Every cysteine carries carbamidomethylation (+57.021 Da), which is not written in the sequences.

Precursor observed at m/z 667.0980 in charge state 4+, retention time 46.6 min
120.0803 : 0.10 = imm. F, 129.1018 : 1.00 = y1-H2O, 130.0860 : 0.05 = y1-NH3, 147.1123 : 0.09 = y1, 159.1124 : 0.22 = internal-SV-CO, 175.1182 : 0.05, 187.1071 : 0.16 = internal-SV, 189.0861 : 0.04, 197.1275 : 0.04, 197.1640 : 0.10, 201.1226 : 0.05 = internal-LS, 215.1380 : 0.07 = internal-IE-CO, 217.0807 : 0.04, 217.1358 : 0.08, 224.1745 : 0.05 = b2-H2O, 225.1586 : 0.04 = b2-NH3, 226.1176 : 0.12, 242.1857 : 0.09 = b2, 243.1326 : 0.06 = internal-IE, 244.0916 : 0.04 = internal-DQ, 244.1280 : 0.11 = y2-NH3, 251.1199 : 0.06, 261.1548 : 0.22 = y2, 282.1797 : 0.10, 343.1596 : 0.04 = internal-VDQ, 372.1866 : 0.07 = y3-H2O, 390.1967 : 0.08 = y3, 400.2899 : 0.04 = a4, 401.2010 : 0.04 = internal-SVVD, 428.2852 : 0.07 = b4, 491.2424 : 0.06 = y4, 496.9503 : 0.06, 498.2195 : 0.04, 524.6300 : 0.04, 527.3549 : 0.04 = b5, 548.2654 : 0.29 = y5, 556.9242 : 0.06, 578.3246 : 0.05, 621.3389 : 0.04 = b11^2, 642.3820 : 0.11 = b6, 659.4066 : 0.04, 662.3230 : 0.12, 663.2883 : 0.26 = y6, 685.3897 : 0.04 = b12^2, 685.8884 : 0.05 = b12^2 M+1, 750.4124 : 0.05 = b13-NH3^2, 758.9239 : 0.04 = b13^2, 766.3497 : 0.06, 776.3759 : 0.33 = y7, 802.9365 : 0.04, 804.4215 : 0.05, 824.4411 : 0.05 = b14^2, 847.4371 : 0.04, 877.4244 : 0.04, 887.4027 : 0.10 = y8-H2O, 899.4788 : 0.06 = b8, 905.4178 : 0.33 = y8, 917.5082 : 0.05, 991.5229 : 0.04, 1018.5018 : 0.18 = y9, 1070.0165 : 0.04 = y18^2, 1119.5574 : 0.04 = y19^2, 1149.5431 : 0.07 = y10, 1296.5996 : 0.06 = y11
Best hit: KLSVVDQEKVDKFMIELDGTENK (confidence 0.99)
PTMs: none | Formula: C116H193N29O40S | Monoisotopic mass: 2664.3680 Da | Error: -1.9 ppm | Share of listed intensity explained: 79% | Bonds covered: 17 of 22 | Precursor neutral mass: 2664.363 Da

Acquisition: Biological source: Homo sapiens. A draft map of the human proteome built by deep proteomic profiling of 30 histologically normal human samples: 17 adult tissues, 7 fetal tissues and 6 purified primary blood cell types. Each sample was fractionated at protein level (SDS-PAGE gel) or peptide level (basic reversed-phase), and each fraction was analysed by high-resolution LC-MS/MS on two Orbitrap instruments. The sample: clinical group: histologically normal; time: fetal; material: heart; extract: basic reversed-phase peptide fractionation; method: basic reversed-phase fractionation, LTQ Orbitrap Elite; fraction: 03. Enzymatic digestion was performed using trypsin. The experiment used HCD for fragmentation.